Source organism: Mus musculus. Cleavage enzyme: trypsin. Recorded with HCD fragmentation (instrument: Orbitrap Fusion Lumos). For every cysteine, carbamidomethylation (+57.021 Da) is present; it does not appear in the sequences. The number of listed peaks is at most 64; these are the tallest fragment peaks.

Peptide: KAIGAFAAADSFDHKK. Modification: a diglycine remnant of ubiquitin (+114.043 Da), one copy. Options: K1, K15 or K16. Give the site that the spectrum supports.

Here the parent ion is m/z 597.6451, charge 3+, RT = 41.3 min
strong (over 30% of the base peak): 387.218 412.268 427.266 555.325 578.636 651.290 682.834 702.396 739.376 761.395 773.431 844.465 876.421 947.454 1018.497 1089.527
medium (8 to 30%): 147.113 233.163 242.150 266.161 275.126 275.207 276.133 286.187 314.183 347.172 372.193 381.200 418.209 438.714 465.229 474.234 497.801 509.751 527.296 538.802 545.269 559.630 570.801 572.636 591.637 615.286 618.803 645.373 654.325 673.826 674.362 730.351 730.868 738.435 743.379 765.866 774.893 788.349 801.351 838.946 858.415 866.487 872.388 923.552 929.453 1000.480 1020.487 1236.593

The modification is on K1: K[GG]AIGAFAAADSFDHKK. Placement on K1 fits b_6 at 702.396, y_7 at 876.421 and y_8 at 947.454; placement on K15 does not. Ion(s) b_6 at 702.396, y_7 at 876.421 and y_8 at 947.454: match for K1, no match for K16.

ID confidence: very strong
Peak labels: y_1 = 147.11, int AIG = 242.15, int HK = 266.16, y_2 = 275.21, int GAF = 276.13, a_2 = 286.19, b_2 = 314.18, int GAFA = 347.17, y_6-H2O++ = 372.19, y_6++ = 381.20, b_7++ = 387.22, y_3 = 412.27, b_3 = 427.27, y_7++ = 438.71, y_8-H2O++ = 465.23, y_8++ = 474.23, y_9++ = 509.75, y_4 = 527.30, y_10++ = 545.27, b_5 = 555.33, precursor-H2O+++ = 591.64, y_11++ = 618.80, y_12++ = 654.33, y_13-H2O++ = 673.83, y_5 = 674.36, y_13++ = 682.83, b_6 = 702.40, y_14-NH3++ = 730.87, y_14++ = 739.38, y_6-H2O = 743.38, y_6 = 761.40, b_7 = 773.43, y_15++ = 774.89, b_8 = 844.47, y_7-H2O = 858.42, y_7 = 876.42, y_8-H2O = 929.45, y_8 = 947.45, y_9-H2O = 1000.48, y_9 = 1018.50, y_10 = 1089.53, y_11 = 1236.59